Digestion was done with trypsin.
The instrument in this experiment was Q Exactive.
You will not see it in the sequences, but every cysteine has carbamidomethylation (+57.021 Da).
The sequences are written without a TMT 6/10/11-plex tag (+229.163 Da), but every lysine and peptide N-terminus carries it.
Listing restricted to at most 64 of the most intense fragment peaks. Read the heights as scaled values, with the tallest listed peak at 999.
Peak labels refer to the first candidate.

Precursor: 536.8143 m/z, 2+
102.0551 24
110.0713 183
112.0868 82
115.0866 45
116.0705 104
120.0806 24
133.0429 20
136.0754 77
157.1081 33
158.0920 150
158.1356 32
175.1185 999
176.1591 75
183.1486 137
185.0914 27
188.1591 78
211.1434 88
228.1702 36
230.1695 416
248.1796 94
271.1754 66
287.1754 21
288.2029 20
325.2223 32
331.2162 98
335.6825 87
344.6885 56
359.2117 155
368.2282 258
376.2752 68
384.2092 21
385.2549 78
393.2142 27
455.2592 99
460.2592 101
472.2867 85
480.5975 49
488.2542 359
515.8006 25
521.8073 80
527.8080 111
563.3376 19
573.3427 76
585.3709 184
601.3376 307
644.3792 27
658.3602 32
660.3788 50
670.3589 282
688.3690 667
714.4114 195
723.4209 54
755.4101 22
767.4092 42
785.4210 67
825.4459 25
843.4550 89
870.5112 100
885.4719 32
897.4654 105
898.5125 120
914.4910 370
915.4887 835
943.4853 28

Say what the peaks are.
m/z 175.1185: y1 +R
m/z 288.2029: y2 +I
m/z 385.2549: y3 +P
m/z 472.2867: y4 +S
m/z 585.3709: y5 +I
m/z 714.4114: y6 +E
m/z 359.2117: b1 +E
m/z 488.2542: b2 +E
m/z 601.3376: b3 +I
m/z 688.3690: b4 +S
m/z 785.4210: b5 +P
m/z 898.5125: b6 +I
m/z 157.1081: y1-H2O
m/z 158.0920: y1-NH3
m/z 271.1754: y2-NH3
m/z 368.2282: y3-NH3
m/z 455.2592: y4-NH3
m/z 670.3589: b4-H2O
m/z 767.4092: b5-H2O
m/z 331.2162: a1
m/z 460.2592: a2
m/z 573.3427: a3
m/z 660.3788: a4
m/z 870.5112: a6
m/z 527.8080: precursor-H2O(2+)
m/z 183.1486: internal PI-CO
m/z 185.0914: internal SP
m/z 211.1434: internal PI
m/z 102.0551: immonium E
m/z 112.0868: immonium R-NH3
m/z 230.1695: tag ion

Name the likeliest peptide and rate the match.
1. EEISPIR, 99%

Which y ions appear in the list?
y1, y2, y3, y4, y5 and y6.

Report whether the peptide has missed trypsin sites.
Count: 0.